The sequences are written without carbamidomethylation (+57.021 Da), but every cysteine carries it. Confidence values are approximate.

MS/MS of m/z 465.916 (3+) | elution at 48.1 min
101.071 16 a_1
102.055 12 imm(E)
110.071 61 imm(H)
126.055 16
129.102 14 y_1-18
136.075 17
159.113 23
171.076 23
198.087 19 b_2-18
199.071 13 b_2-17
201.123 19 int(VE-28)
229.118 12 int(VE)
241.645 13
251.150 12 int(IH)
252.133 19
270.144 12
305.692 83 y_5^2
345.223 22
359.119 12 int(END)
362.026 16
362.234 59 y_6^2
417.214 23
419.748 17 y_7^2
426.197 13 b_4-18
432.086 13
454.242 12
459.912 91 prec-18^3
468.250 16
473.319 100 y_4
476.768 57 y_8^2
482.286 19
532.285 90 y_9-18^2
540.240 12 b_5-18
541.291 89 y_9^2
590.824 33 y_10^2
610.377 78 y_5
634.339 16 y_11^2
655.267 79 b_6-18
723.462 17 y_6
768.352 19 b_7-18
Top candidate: QSVENDIHGLRK
Conf.: 99%
Modifications: none
Theoretical neutral mass: 1394.7266 Da
Share of listed intensity explained: 81%
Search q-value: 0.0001
Observed mass: 1394.726 Da

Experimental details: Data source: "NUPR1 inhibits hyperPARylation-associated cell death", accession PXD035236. Species: Homo sapiens. Recorded for this sample: strain: MiaPaCa-2; material: cell lysate immunoprecipitate; genotype: GFP-NUPR1 overexpression; treatment: control (complete DMEM); time: 24 h; extract: anti-GFP immunoprecipitation (GFP-Trap). Proteolysis: trypsin. Run on Q Exactive Plus, fragmented with HCD.